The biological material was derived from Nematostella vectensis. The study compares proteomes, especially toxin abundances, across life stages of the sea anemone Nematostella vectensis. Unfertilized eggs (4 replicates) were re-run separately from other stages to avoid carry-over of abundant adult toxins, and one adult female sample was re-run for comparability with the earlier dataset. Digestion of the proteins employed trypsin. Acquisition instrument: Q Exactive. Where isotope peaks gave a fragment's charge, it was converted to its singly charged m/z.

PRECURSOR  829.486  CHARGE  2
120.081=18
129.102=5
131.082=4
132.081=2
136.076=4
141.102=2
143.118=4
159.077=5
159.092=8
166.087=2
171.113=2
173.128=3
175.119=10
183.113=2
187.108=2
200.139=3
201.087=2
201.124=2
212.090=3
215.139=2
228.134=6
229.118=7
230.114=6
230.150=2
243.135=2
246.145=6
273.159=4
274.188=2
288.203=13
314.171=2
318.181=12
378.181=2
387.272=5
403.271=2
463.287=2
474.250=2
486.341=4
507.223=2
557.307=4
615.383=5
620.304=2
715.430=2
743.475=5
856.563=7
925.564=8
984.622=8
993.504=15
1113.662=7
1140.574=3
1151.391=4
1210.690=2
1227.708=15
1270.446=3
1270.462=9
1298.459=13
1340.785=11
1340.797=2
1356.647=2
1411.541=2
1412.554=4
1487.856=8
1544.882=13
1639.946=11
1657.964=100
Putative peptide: IGFLNEQLKEVLVR - 99%
Molecular formula: C76H128N20O21
Monoisotopic mass: 1656.9563 Da
Explained intensity: 56%
From protein: Tropomyosin (NEMVEDRAFT_v1g109978, A7S9G3)
Protein's organism: Nematostella vectensis
Precursor neutral mass: 1656.957 Da
Fragment assignments:
120.081  imm(F)
143.118  a2
171.113  b2
175.119  y1
274.188  y2
318.181  b3
387.272  y3
486.341  y4
615.383  y5
743.475  y6
856.563  y7
984.622  y8
1113.662  y9
1210.690  y10-NH3
1227.708  y10
1340.785  y11
1487.856  y12
1544.882  y13
1657.964  parent